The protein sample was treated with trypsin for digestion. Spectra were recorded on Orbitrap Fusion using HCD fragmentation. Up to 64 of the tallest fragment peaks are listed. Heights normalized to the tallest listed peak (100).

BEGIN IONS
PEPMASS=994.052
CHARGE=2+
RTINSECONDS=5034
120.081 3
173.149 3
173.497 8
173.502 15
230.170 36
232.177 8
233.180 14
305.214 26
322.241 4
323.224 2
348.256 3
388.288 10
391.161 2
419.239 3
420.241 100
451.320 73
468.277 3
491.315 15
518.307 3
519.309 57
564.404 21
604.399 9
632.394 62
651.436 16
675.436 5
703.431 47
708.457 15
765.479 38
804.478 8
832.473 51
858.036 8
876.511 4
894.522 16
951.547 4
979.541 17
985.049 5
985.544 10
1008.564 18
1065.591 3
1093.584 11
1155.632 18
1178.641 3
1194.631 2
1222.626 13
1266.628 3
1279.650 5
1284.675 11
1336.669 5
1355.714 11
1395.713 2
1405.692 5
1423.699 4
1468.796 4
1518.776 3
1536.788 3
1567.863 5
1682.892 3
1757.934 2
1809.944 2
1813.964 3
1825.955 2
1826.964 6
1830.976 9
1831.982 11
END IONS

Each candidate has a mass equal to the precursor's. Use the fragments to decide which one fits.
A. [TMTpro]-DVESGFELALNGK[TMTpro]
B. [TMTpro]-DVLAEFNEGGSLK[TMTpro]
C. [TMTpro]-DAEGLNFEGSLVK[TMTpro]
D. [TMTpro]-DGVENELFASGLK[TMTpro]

B
Ion matches (b and y): 6 for A, 24 for B, 4 for C and 8 for D.

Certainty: 99%
Marked peaks: 451.320 y1, 564.404 y2, 651.436 y3, 708.457 y4, 765.479 y5, 894.522 y6, 1008.564 y7, 1155.632 y8, 1284.675 y9, 1355.714 y10, 1468.796 y11, 1567.863 y12, 420.241 b1, 519.309 b2, 632.394 b3, 703.431 b4, 832.473 b5, 979.541 b6, 1093.584 b7, 1222.626 b8, 1279.650 b9, 1336.669 b10, 1423.699 b11, 1536.788 b12, 876.511 y6-H2O, 1405.692 b11-H2O, 1518.776 b12-H2O, 491.315 a2, 604.399 a3, 675.436 a4, 804.478 a5, 951.547 a6, 1065.591 a7, 1194.631 a8, 1395.713 a11, 985.049 precursor-H2O++, 985.544 precursor-NH3++, 391.161 EFN internal, 120.081 imm F, 305.214 tag ion